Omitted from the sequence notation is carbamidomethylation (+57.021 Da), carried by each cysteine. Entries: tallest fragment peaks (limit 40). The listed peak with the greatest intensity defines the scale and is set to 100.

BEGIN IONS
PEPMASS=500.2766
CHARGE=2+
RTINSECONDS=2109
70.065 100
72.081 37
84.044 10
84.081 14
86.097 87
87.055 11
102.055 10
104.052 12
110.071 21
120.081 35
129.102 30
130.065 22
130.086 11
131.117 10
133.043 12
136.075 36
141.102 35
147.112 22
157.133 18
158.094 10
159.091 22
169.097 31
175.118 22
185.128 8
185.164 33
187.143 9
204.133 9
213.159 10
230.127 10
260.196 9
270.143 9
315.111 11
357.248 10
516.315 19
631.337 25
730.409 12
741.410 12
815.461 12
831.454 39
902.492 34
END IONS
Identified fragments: 175.118 [y1 +R]; 516.315 [y4 +EVL]; 631.337 [y5 +D]; 730.409 [y6 +V]; 831.454 [y7 +T]; 902.492 [y8 +A]; 169.097 [b2 +PA]; 270.143 [b3 +T]; 158.094 [y1-NH3]; 141.102 [a2]; 185.164 [int. VL-CO]; 213.159 [int. VL]; 70.065 [imm. P]; 72.081 [imm. V]; 84.044 [imm. E-H2O]; 86.097 [imm. L/I]; 102.055 [imm. E]
ID: PATVDEVLR
Estimated probability: 0.99
Formula: C43H74N12O15
Calculated mass: 998.5397 Da
Bond coverage: 6 of 8
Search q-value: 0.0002
Measured neutral mass: 998.539 Da
Cleavage: one end was not made by the enzyme
Order taken from the database: E6-L8

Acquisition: The analysed material came from Homo sapiens. Experimental condition: material: saliva. Digested with trypsin. Acquisition: HCD on Q Exactive.